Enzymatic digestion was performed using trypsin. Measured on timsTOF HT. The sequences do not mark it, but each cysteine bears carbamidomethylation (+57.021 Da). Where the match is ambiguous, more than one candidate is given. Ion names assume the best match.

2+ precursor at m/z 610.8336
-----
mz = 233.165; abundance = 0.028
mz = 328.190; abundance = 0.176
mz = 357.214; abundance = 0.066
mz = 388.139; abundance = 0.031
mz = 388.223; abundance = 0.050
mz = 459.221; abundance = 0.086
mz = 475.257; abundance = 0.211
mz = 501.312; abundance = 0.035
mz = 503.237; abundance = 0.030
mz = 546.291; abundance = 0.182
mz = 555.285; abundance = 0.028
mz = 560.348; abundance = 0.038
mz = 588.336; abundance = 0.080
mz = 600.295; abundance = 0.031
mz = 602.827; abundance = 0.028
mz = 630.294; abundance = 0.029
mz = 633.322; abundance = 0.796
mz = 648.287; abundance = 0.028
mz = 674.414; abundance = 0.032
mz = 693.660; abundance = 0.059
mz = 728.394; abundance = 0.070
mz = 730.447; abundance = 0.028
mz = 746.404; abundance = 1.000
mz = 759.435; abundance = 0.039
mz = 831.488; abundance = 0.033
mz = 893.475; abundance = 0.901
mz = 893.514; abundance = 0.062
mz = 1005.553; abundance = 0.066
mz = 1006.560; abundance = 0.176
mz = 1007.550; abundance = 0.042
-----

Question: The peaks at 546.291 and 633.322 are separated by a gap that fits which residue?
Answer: Gap 87.031: serine (S), residue mass 87.032.

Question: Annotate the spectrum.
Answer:
- y5, 546.291
- y6 +S, 633.322
- y7 +L, 746.404
- y8 +F, 893.475
- y9 +L, 1006.560
- b3 +DVL, 328.190
- b4 +F, 475.257
- b5 +L, 588.336
- y3-17, 357.214
- y7-18, 728.394
- a5, 560.348

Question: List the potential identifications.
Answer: DVLFLSGDQVK
Match confidence: firm